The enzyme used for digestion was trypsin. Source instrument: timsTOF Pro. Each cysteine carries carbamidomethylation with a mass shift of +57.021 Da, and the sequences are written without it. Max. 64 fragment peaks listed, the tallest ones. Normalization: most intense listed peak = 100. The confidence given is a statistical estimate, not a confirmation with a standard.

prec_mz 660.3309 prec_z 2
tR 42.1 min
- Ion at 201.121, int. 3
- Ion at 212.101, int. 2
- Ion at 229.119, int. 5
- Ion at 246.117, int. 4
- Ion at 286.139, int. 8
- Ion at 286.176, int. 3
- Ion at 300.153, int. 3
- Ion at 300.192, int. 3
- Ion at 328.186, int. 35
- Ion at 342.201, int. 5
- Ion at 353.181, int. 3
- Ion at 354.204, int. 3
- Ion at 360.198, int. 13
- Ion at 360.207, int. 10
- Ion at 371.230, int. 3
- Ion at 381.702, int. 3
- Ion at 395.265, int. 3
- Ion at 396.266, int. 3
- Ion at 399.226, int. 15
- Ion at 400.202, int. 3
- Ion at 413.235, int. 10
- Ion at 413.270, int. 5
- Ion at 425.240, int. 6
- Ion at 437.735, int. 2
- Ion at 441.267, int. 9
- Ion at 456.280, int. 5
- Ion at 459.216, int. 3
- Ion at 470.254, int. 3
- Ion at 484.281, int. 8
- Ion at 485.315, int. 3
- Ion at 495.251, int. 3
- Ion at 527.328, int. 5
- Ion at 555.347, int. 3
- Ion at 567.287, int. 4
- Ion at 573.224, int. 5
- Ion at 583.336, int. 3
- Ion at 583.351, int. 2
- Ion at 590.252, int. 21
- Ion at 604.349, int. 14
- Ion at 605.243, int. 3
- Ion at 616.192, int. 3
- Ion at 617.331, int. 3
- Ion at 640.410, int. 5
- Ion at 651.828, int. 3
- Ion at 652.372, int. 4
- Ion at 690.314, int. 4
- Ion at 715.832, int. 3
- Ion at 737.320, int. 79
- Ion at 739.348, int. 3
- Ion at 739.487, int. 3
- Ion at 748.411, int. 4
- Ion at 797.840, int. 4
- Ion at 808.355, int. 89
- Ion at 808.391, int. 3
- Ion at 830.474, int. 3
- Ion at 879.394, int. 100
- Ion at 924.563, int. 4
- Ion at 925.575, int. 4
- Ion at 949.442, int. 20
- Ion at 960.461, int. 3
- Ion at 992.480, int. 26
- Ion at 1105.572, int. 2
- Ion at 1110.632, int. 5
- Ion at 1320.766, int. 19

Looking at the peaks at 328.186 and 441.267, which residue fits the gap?
The residue mass of leucine or isoleucine (L/I) is 113.084, which matches the gap of 113.081.

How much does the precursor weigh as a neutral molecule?
The calculation (m/z − 1.00728) × 2 returns 1318.647 Da.

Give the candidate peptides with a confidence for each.
VDLLAAFDDGGAR (0.99)

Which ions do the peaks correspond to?
201.12	internal DL-CO
229.12	internal DL
300.19	a3
328.19	b3
342.20	internal DLL
360.20	y4
441.27	b4
555.35	a6
573.22	y6-NH3
583.35	b6
590.25	y6
737.32	y7
808.36	y8
879.39	y9
960.46	b9
992.48	y10
1105.57	y11

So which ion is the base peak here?
The ion y9 gives the peak at m/z 879.394; it corresponds to the last 9 residues (AAFDDGGAR), charge 1+.

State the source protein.
NAD-dependent formate dehydrogenase alpha subunit (CCNA_01301, A0A0H3C930), residues 693 to 705.

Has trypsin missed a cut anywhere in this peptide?
No missed sites.

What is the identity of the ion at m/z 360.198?
The peak at m/z 360.198 is assigned to y4, which represents the last 4 residues (GGAR), charge 1+.